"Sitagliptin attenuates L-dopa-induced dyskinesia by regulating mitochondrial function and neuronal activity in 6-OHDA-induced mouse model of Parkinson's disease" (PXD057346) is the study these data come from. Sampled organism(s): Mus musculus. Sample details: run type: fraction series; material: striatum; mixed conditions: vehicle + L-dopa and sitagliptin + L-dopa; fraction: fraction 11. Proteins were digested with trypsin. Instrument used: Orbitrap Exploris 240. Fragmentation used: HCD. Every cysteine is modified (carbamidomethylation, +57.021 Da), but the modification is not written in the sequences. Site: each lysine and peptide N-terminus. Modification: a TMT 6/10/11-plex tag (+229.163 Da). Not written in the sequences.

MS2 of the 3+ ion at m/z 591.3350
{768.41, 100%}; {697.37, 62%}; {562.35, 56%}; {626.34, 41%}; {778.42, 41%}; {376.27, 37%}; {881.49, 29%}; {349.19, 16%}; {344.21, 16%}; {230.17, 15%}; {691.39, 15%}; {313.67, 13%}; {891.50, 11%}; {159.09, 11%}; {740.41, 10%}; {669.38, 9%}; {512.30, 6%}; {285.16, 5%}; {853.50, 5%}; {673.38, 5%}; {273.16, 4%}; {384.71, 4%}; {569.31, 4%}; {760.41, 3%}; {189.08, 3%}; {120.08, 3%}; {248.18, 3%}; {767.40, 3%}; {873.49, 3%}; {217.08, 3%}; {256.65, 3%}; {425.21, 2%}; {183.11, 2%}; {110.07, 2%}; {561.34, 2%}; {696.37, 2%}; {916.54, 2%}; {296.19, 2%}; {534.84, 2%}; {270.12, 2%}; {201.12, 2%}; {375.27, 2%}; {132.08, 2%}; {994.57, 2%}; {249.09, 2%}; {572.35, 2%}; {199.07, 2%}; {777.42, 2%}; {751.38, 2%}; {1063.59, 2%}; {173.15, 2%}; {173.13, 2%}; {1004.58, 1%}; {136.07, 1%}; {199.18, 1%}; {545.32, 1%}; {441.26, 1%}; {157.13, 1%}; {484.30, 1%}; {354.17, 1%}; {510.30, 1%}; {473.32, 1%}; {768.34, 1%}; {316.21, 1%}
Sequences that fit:
#1 NPAGGAALLSEWK - 99%
Molecular formula: C75[13C]8H132N18[15N]2O22; Mass error: -11.4 ppm; Cleavages seen: 12 of 12; From protein: Sphingomyelin phosphodiesterase 3 (Smpd3, Q9JJY3); Protein positions: 104-116; Protein's organism: Mus musculus; Stretches of unproven order: none
Peak assignments:
376.27  y1
562.35  y2
691.39  y3
778.42  y4
891.50  y5
1004.58  y6
344.21  b1
441.26  b2
512.30  b3
569.31  b4
626.34  b5
697.37  b6
768.41  b7
881.49  b8
994.57  b9
545.32  y2-NH3
273.16  y2-NH3++
673.38  y3-H2O
760.41  y4-H2O
873.49  y5-H2O
751.38  b7-NH3
1063.59  b10-H2O
316.21  a1
484.30  a3
669.38  a6
740.41  a7
853.50  a8
173.13  internal LS-CO
183.11  internal LS-H2O
189.08  internal SE-CO
199.07  internal SE-H2O
201.12  internal LS
217.08  internal SE
354.17  internal PAGGA
425.21  internal PAGGAA
159.09  imm(W)
230.17  tag ion